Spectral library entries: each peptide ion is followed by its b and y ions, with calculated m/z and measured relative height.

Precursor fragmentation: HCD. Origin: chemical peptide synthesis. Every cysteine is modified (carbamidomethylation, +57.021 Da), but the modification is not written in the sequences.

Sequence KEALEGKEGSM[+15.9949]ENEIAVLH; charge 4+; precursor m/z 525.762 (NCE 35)
[156.077,100] (y1)
[220.137,1] (y4²⁺)
[258.145,6] (b2)
[269.161,44] (y2)
[276.679,2] (y5²⁺)
[329.182,8] (b3)
[368.229,13] (y3)
[439.266,59] (y4)
[442.266,9] (b4)
[471.748,3] (b9²⁺)
[515.264,7] (b10²⁺)
[516.900,3] (b14³⁺)
[552.350,17] (y5)
[571.309,12] (b5)
[579.777,2] (y10²⁺)
[588.782,6] (b11²⁺)
[628.330,5] (b6)
[653.303,9] (b12²⁺)
[681.393,5] (y6)
[710.325,9] (b13²⁺)
[756.425,3] (b7)
[774.846,9] (b14²⁺)
[795.436,2] (y7)

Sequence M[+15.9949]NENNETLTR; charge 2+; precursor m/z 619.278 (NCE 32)
[175.119,24] (y1)
[262.086,46] (b2)
[276.167,40] (y2)
[389.251,29] (y3)
[391.128,27] (b3)
[424.217,1] (y7²⁺)
[490.298,55] (y4)
[505.171,4] (b4)
[619.341,30] (y5)
[733.384,44] (y6)
[748.257,2] (b6)
[847.427,100] (y7)
[976.469,64] (y8)
[1063.436,1] (b9)
[1090.512,25] (y9)

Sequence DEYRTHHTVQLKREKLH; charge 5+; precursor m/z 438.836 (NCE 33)
[156.077,100] (y1)
[228.138,1] (y5³⁺)
[245.077,9] (b2)
[269.161,8] (y2)
[282.624,1] (b4²⁺)
[308.531,3] (y7³⁺)
[313.807,1] (b7³⁺)
[341.703,2] (y5²⁺)
[347.490,1] (b8³⁺)
[384.240,2] (y9³⁺)
[397.256,3] (y3)
[401.678,2] (b6²⁺)
[405.751,13] (y6²⁺)
[417.923,8] (y10³⁺)
[462.293,21] (y7²⁺)
[463.609,33] (y11³⁺)
[470.207,7] (b7²⁺)
[509.295,6] (y12³⁺)
[520.731,8] (b8²⁺)
[526.322,21] (y8²⁺)
[542.978,1] (y13³⁺)
[564.241,2] (b4)
[570.265,2] (b9²⁺)
[575.856,10] (y9²⁺)
[626.380,17] (y10²⁺)
[634.294,1] (b10²⁺)
[641.338,1] (b15³⁺)
[665.289,2] (b5)
[682.399,1] (y5)
[694.910,3] (y11²⁺)
[802.348,8] (b6)
[810.494,1] (y6)
[923.578,1] (y7)
[1051.637,1] (y8)

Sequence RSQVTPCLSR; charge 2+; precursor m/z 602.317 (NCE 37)
[175.119,81] (y1)
[244.140,10] (b2)
[262.151,10] (y2)
[286.661,14] (b5²⁺)
[316.663,2] (y5²⁺)
[335.188,2] (b6²⁺)
[367.187,2] (y6²⁺)
[372.199,9] (b3)
[375.235,8] (y3)
[415.203,2] (b7²⁺)
[471.267,20] (b4)
[471.745,2] (b8²⁺)
[515.261,2] (b9²⁺)
[535.266,3] (y4)
[572.315,100] (b5)
[632.318,52] (y5)
[733.366,32] (y6)
[829.398,49] (b7)
[832.435,27] (y7)
[942.483,17] (b8)
[960.493,30] (y8)
[1029.515,30] (b9)
[1047.525,71] (y9)

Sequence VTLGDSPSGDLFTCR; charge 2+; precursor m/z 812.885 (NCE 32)
[175.119,12] (y1)
[201.123,21] (b2)
[335.150,8] (y2)
[371.229,3] (b4)
[436.197,14] (y3)
[486.256,3] (b5)
[526.745,20] (y9²⁺)
[570.261,7] (y10²⁺)
[573.288,4] (b6)
[583.266,16] (y4)
[696.350,32] (y5)
[712.827,6] (y13²⁺)
[811.377,7] (y6)
[868.398,15] (y7)
[955.430,21] (y8)
[1052.483,100] (y9)
[1139.515,51] (y10)
[1254.542,16] (y11)
[1311.563,52] (y12)
[1424.647,16] (y13)

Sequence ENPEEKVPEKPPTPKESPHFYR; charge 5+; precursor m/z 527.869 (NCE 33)
[175.119,5] (y1)
[243.129,1] (y3²⁺)
[244.093,16] (b2)
[311.658,3] (y4²⁺)
[338.182,6] (y2)
[360.185,9] (y5²⁺)
[387.533,12] (y9³⁺)
[403.701,7] (y6²⁺)
[421.216,2] (y10³⁺)
[453.567,5] (y11³⁺)
[470.188,1] (b4)
[485.251,28] (y3)
[485.917,100] (y12³⁺)
[528.616,11] (y13³⁺)
[532.270,7] (y8²⁺)
[571.630,1] (y14³⁺)
[580.796,41] (y9²⁺)
[590.796,2] (b10²⁺)
[603.981,67] (y15³⁺)
[622.310,11] (y4)
[631.320,8] (y10²⁺)
[637.004,8] (y16³⁺)
[679.846,16] (y11²⁺)
[719.362,20] (y5)
[722.716,3] (y18³⁺)
[728.373,94] (y12²⁺)
[765.730,2] (y19³⁺)
[792.420,9] (y13²⁺)
[806.394,10] (y6)
[856.941,2] (y14²⁺)
[905.468,14] (y15²⁺)
[935.437,10] (y7)
[1063.532,2] (y8)
[1160.585,6] (y9)

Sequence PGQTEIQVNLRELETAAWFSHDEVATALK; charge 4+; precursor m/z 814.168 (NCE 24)
[147.113,22] (y1)
[155.081,21] (b2)
[260.197,12] (y2)
[283.140,53] (b3)
[331.234,7] (y3)
[384.188,13] (b4)
[492.261,26] (y9²⁺)
[513.230,21] (b5)
[535.777,19] (y10²⁺)
[609.312,19] (y11²⁺)
[626.314,12] (b6)
[683.360,8] (b12²⁺)
[702.351,10] (y12²⁺)
[725.367,5] (y19³⁺)
[731.430,9] (y7)
[737.870,7] (y13²⁺)
[739.902,7] (b13²⁺)
[763.062,9] (y20³⁺)
[801.076,13] (y21³⁺)
[803.405,35] (b21³⁺)
[804.423,25] (b14²⁺)
[823.912,10] (y15²⁺)
[834.099,14] (y22³⁺)
[841.747,11] (b22³⁺)
[846.457,20] (y8)
[853.441,6] (b8)
[854.947,7] (b15²⁺)
[876.785,41] (y23³⁺)
[884.761,6] (b23³⁺)
[890.465,7] (b16²⁺)
[914.480,83] (y24³⁺)
[917.784,9] (b24³⁺)
[925.984,34] (b17²⁺)
[941.463,7] (b25³⁺)
[944.976,7] (y17²⁺)
[957.494,60] (y25³⁺)
[975.146,6] (b26³⁺)
[983.516,15] (y9)
[991.177,100] (y26³⁺)
[1009.497,6] (y18²⁺)
[1019.024,8] (b18²⁺)
[1033.863,31] (y27³⁺)
[1052.870,61] (y28³⁺)
[1070.548,32] (y10)
[1092.558,8] (b19²⁺)
[1136.074,6] (b20²⁺)
[1217.616,9] (y11)

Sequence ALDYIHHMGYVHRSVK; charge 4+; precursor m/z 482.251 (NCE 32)
[147.113,27] (y1)
[185.128,48] (b2)
[300.155,5] (b3)
[450.900,28] (y11³⁺)
[473.267,8] (y8²⁺)
[488.594,20] (y12³⁺)
[538.787,16] (y9²⁺)
[542.949,22] (y13³⁺)
[581.291,100] (y14³⁺)
[607.317,80] (y10²⁺)
[618.986,6] (y15³⁺)
[626.373,22] (y5)
[675.846,66] (y11²⁺)
[725.442,8] (y6)
[732.388,23] (y12²⁺)
[813.920,7] (y13²⁺)
[871.433,16] (y14²⁺)
[945.526,17] (y8)
[1076.567,16] (y9)
[1213.626,8] (y10)

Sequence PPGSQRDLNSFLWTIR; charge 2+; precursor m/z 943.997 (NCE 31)
[175.119,100] (y1)
[288.203,11] (y2)
[389.251,14] (y3)
[526.760,8] (b10²⁺)
[575.324,12] (y9²⁺)
[575.330,12] (y4)
[600.294,16] (b11²⁺)
[623.326,18] (b6)
[656.836,34] (b12²⁺)
[688.414,9] (y5)
[738.353,46] (b7)
[749.875,18] (b13²⁺)
[774.918,12] (y12²⁺)
[800.399,30] (b14²⁺)
[818.434,12] (y13²⁺)
[835.482,9] (y6)
[846.944,69] (y14²⁺)
[851.437,9] (b8)
[856.941,8] (b15²⁺)
[895.471,59] (y15²⁺)
[922.515,22] (y7)
[965.480,7] (b9)
[1036.557,18] (y8)
[1149.641,52] (y9)
[1199.580,12] (b11)
[1264.668,37] (y10)
[1312.664,25] (b12)
[1498.744,13] (b13)
[1599.791,9] (b14)
[1712.875,16] (b15)

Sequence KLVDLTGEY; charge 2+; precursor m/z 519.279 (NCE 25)
[182.081,91] (y1)
[242.186,3] (b2)
[311.124,4] (y2)
[335.710,1] (b6²⁺)
[341.255,13] (b3)
[364.221,1] (b7²⁺)
[368.145,7] (y3)
[428.742,4] (b8²⁺)
[456.282,5] (b4)
[469.193,10] (y4)
[569.366,15] (b5)
[582.277,2] (y5)
[670.413,25] (b6)
[697.304,4] (y6)
[727.435,19] (b7)
[796.372,1] (y7)
[856.477,100] (b8)

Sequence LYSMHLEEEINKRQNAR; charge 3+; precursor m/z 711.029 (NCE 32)
[175.119,12] (y1)
[246.156,2] (y2)
[277.155,28] (b2)
[322.683,1] (y5²⁺)
[360.199,1] (y3)
[364.187,28] (b3)
[386.730,2] (y6²⁺)
[443.752,2] (y7²⁺)
[488.258,5] (y4)
[500.294,16] (y8²⁺)
[564.815,13] (y9²⁺)
[629.337,23] (y10²⁺)
[632.286,10] (b5)
[644.359,1] (y5)
[693.858,63] (y11²⁺)
[745.370,4] (b6)
[750.400,100] (y12²⁺)
[818.929,74] (y13²⁺)
[874.413,1] (b7)
[884.450,22] (y14²⁺)
[927.966,74] (y15²⁺)
[978.983,1] (b16²⁺)
[999.581,1] (y8)
[1003.455,1] (b8)
[1009.497,13] (y16²⁺)
[1128.623,1] (y9)
[1132.498,1] (b9)
[1386.708,1] (y11)

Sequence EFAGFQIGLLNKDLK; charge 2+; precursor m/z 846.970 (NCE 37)
[147.113,30] (y1)
[260.197,44] (y2)
[277.118,47] (b2)
[348.155,10] (b3)
[375.224,28] (y3)
[405.177,23] (b4)
[503.319,28] (y4)
[507.321,2] (y9²⁺)
[552.245,13] (b5)
[617.362,48] (y5)
[673.396,2] (y12²⁺)
[680.304,5] (b6)
[708.914,2] (y13²⁺)
[730.446,37] (y6)
[793.388,2] (b7)
[843.530,15] (y7)
[900.551,100] (y8)
[1013.635,49] (y9)
[1141.694,12] (y10)
[1288.762,7] (y11)
[1345.784,11] (y12)
[1416.821,7] (y13)

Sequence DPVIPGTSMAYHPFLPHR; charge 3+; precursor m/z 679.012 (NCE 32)
[175.119,12] (y1)
[213.087,27] (b2)
[312.155,69] (b3)
[409.231,20] (y3)
[425.239,9] (b4)
[452.251,2] (y7²⁺)
[522.315,5] (y4)
[669.383,3] (y5)
[678.338,24] (y11²⁺)
[728.861,3] (y12²⁺)
[757.361,11] (b14²⁺)
[757.372,11] (y13²⁺)
[766.436,52] (y6)
[805.898,100] (y14²⁺)
[813.903,3] (b15²⁺)
[862.429,8] (b16²⁺)
[862.440,8] (y15²⁺)
[903.495,21] (y7)
[1066.558,13] (y8)
[1137.595,11] (y9)
[1268.636,4] (y10)
[1355.668,3] (y11)